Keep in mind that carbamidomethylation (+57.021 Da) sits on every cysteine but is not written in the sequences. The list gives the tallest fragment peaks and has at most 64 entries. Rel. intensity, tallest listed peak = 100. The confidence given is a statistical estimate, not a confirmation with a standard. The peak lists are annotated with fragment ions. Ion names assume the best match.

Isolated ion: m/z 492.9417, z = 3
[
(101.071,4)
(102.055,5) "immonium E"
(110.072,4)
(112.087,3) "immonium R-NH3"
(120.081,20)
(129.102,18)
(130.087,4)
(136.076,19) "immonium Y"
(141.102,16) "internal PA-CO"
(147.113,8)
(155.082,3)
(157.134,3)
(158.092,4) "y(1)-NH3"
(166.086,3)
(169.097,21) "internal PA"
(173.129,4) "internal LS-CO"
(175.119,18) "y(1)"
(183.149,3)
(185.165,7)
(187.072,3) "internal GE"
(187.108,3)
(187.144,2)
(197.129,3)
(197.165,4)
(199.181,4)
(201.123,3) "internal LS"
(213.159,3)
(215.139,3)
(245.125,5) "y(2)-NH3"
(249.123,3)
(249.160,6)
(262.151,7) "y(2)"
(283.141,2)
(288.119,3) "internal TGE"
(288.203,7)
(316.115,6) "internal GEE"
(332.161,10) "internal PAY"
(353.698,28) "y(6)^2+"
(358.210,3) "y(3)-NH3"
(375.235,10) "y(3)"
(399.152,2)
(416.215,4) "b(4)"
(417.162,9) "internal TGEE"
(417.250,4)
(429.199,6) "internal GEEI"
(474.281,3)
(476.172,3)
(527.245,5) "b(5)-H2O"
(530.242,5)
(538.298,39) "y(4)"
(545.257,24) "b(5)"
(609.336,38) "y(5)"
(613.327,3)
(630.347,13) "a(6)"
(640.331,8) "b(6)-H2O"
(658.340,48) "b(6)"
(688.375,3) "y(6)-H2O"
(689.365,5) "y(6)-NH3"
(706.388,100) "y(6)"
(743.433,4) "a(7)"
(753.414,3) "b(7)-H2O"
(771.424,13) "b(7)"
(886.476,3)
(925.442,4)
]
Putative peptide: KTGEEILPAYLSR
Certainty: secure
Mods: none
Chemical formula: C66H109N17O21
Calculated monoisotopic mass: 1475.7984 Da
Intensity explained: 77%
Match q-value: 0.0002
Species: Homo sapiens
Observed mass: 1475.803 Da

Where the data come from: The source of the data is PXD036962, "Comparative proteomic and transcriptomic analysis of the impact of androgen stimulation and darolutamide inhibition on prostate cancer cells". Species: Homo sapiens. Digestion was done with trypsin. Instrument: Q Exactive Plus, HCD.